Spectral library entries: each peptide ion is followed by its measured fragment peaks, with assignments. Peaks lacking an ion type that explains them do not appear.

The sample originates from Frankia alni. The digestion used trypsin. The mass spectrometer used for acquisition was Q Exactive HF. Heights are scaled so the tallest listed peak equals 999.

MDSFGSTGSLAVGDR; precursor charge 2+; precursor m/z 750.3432
Peak: 104.053 / 162 (imm. M), Peak: 120.081 / 161 (imm. F), Peak: 175.119 / 235 (y1), Peak: 203.066 / 42 (DS internal), Peak: 205.096 / 36 (FG internal),
Peak: 207.113 / 229 (SF-CO internal), Peak: 219.079 / 96 (a2), Peak: 235.107 / 85 (SF internal), Peak: 247.074 / 384 (b2), Peak: 274.120 / 17 (SFG-H2O internal),
Peak: 290.146 / 20 (y2), Peak: 292.129 / 52 (SFG internal), Peak: 306.110 / 14 (a3), Peak: 316.097 / 237 (b3-H2O), Peak: 334.106 / 283 (b3),
Peak: 347.167 / 325 (y3), Peak: 407.157 / 44 (DSFG internal), Peak: 446.235 / 156 (y4), Peak: 463.161 / 22 (b4-H2O), Peak: 517.272 / 242 (y5),
Peak: 538.199 / 16 (b5), Peak: 607.221 / 17 (b6-H2O), Peak: 627.313 / 15 (y13^2+), Peak: 630.357 / 123 (y6), Peak: 717.387 / 167 (y7),
Peak: 774.411 / 503 (y8), Peak: 857.448 / 38 (y9-H2O), Peak: 875.458 / 458 (y9), Peak: 944.482 / 15 (y10-H2O), Peak: 962.490 / 391 (y10),
Peak: 1001.508 / 81 (y11-H2O), Peak: 1019.512 / 999 (y11), Peak: 1166.575 / 198 (y12), Peak: 1253.619 / 135 (y13), Peak: 1368.640 / 81 (y14)
Estimated confidence: firm

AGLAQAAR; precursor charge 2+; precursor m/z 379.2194
Peak: 84.045 / 13 (imm. Q-NH3), Peak: 86.097 / 999 (imm. L/I), Peak: 101.072 / 67 (a2), Peak: 112.087 / 27 (imm. R-NH3), Peak: 129.067 / 87 (b2),
Peak: 143.118 / 125 (GL-CO internal), Peak: 157.134 / 94 (LA-CO internal), Peak: 158.092 / 16 (y1-NH3), Peak: 171.113 / 69 (GL internal), Peak: 175.119 / 151 (y1),
Peak: 185.129 / 64 (LA internal), Peak: 200.104 / 67 (AQ internal), Peak: 214.155 / 29 (a3), Peak: 242.150 / 208 (b3), Peak: 246.156 / 70 (y2),
Peak: 258.647 / 27 (y5^2+), Peak: 285.191 / 26 (a4), Peak: 300.166 / 27 (y3-NH3), Peak: 313.185 / 15 (b4), Peak: 315.187 / 13 (y6^2+),
Peak: 317.193 / 177 (y3), Peak: 427.241 / 30 (y4-H2O), Peak: 428.228 / 49 (y4-NH3), Peak: 445.252 / 371 (y4), Peak: 499.260 / 36 (y5-NH3),
Peak: 516.289 / 628 (y5), Peak: 629.372 / 59 (y6), Peak: 686.391 / 60 (y7)
Estimated confidence: firm

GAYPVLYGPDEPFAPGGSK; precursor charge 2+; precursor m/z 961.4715
Peak: 136.076 / 401 (imm. Y), Peak: 155.081 / 31 (GP internal), Peak: 169.134 / 361 (PV-CO internal), Peak: 197.129 / 477 (PV internal), Peak: 261.123 / 34 (YP internal),
Peak: 291.166 / 38 (y3), Peak: 292.129 / 152 (b3), Peak: 299.134 / 45 (PGGS internal), Peak: 310.212 / 380 (PVL internal), Peak: 342.129 / 31 (PDE internal),
Peak: 348.188 / 61 (y4), Peak: 360.193 / 119 (YPV internal), Peak: 389.180 / 145 (b4), Peak: 427.228 / 49 (y5-H2O), Peak: 445.238 / 999 (y5),
Peak: 460.255 / 83 (a5), Peak: 473.276 / 125 (YPVL internal), Peak: 488.251 / 128 (b5), Peak: 516.278 / 218 (y6), Peak: 530.296 / 48 (PVLYG internal),
Peak: 573.340 / 156 (a6), Peak: 601.335 / 274 (b6), Peak: 663.346 / 36 (y7), Peak: 736.405 / 94 (a7), Peak: 760.399 / 467 (y8),
Peak: 764.398 / 80 (b7), Peak: 815.911 / 109 (y16^2+), Peak: 816.407 / 123 (y16^2+ isotope), Peak: 821.416 / 58 (b8), Peak: 871.427 / 114 (y9-H2O),
Peak: 889.442 / 168 (y9), Peak: 897.440 / 39 (y17^2+), Peak: 1101.521 / 398 (y11), Peak: 1140.530 / 43 (y12-H2O), Peak: 1158.543 / 939 (y12),
Peak: 1321.607 / 566 (y13), Peak: 1434.689 / 263 (y14), Peak: 1533.770 / 53 (y15), Peak: 1630.811 / 77 (y16)
Estimated confidence: firm